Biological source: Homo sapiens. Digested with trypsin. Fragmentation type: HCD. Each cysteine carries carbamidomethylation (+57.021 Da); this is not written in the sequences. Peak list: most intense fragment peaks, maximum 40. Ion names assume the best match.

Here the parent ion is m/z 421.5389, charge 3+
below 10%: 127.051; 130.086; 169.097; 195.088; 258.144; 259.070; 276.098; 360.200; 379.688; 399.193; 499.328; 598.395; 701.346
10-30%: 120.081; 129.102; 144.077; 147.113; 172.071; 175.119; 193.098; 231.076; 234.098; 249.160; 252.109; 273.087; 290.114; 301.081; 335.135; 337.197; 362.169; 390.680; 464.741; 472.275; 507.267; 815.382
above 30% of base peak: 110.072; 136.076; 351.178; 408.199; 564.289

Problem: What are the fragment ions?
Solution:
110.07 → imm H
120.08 → imm F
136.08 → imm Y
144.08 → a2
172.07 → b2
175.12 → y1
195.09 → internal-GH
252.11 → internal-GGH
335.14 → b3
351.18 → y6(2+)
360.20 → y3
379.69 → y7(2+)
408.20 → y8(2+)
464.74 → y9(2+)
507.27 → y4
564.29 → y5
701.35 → y6

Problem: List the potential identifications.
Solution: NGYLGGHGFNAR
Match confidence: 99%